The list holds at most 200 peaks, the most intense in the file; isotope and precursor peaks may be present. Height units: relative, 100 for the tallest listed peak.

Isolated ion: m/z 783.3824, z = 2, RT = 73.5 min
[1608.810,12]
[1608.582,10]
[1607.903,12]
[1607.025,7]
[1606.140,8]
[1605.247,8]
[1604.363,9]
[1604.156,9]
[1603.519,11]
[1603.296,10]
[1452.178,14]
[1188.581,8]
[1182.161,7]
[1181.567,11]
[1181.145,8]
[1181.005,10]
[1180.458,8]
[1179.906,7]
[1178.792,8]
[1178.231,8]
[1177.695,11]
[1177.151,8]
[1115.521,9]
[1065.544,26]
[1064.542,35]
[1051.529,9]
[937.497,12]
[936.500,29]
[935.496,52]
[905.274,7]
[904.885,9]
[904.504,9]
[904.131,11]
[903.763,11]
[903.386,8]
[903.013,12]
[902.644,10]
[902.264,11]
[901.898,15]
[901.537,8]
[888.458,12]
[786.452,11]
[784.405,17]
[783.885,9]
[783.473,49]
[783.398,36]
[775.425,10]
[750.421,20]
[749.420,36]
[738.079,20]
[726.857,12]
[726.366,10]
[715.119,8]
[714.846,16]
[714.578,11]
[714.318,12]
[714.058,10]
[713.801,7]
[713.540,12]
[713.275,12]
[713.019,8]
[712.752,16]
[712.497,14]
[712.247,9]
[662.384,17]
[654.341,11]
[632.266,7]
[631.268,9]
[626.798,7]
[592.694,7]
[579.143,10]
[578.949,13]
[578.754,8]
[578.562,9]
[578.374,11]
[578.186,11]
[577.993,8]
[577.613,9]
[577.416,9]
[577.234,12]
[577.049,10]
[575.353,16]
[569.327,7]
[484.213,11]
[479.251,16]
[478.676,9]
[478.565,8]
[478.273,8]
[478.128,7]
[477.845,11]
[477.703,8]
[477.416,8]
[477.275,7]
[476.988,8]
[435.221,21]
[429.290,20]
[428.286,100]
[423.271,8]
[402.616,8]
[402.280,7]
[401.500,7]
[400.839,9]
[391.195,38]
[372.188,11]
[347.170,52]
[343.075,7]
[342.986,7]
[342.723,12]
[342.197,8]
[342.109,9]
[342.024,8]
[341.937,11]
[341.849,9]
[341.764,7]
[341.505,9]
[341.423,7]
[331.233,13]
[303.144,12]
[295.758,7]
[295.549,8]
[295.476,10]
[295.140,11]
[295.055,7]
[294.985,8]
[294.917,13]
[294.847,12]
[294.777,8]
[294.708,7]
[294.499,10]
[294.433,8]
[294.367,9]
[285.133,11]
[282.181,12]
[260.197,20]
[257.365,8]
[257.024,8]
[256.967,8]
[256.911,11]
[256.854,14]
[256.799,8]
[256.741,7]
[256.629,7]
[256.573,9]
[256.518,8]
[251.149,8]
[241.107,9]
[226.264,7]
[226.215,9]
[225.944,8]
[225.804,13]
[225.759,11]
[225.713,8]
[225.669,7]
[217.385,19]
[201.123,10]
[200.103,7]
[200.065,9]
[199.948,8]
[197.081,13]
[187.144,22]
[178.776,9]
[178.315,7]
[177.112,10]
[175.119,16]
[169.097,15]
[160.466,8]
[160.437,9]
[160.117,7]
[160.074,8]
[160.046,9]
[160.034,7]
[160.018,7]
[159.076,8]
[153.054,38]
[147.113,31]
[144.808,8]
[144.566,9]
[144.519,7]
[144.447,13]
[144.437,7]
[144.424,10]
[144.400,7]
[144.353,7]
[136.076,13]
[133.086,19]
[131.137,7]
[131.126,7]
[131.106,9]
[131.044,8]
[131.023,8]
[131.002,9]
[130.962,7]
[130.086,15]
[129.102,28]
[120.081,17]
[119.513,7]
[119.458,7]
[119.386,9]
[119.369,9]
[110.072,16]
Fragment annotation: immonium F (120.08), y1-H2O (129.10), y1-NH3 (130.09), y1 (147.11), y2 (260.20), int PAL (282.18), y3 (331.23), y4 (428.29), y4 M+1 (429.29), b4-H2O (484.21), y5 (575.35), b5 (631.27), b5 M+1 (632.27), y6 (662.38), y7 (749.42), y7 M+1 (750.42), y8 (935.50), y8 M+1 (936.50), y8 M+2 (937.50), y9 (1064.54), y9 M+1 (1065.54)
Interpretation: DGSK[+114.0429]EWSSFPALK
Match probability: 0.99
Runners-up: -
Mods: a diglycine remnant of ubiquitin on K4
Molecular formula: C70H104N18O23
Calculated monoisotopic mass: 1564.7522 Da
Explained intensity: 22%
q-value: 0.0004
Source protein: Cyp51F1 (CYP51, A0A0F6RA04)
Protein positions: 189-201
Species: Phaffia rhodozyma
Residues whose order the peaks leave open: D1-K4

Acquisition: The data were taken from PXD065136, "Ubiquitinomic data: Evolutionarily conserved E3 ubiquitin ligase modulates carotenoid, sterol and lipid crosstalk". The sample was obtained from Phaffia rhodozyma. Sample conditions: strain: CBS 6938; material: cells; time: 12 h culture; extract: K-ε-GG ubiquitin remnant peptide enrichment. The digestion used trypsin. Which instrument and fragmentation? Q Exactive HF-X and HCD.